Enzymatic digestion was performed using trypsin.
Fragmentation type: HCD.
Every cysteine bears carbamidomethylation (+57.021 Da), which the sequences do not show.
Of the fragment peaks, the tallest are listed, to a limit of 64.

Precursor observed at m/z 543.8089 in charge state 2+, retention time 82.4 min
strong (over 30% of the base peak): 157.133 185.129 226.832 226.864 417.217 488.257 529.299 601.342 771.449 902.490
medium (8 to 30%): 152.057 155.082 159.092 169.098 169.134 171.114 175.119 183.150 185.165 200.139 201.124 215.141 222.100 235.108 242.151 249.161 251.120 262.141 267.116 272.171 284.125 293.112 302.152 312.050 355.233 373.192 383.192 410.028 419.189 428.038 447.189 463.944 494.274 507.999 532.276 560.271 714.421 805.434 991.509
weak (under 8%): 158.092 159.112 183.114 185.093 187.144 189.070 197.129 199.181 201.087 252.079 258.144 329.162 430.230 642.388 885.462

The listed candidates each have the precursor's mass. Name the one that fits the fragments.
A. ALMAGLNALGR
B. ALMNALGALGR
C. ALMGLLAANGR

The answer is C. The matched b and y ions number 4 for A, 4 for B and 9 for C.

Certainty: 99%
Peak identities: [(157.133, "a2"), (158.092, "y1-NH3"), (171.114, "internal GL"), (175.119, "y1"), (185.129, "b2"), (189.070, "internal MG"), (302.152, "internal LMG"), (355.233, "internal GLLA"), (373.192, "b4"), (417.217, "y4"), (488.257, "y5"), (601.342, "y6"), (714.421, "y7"), (771.449, "y8"), (885.462, "y9-NH3"), (902.490, "y9")]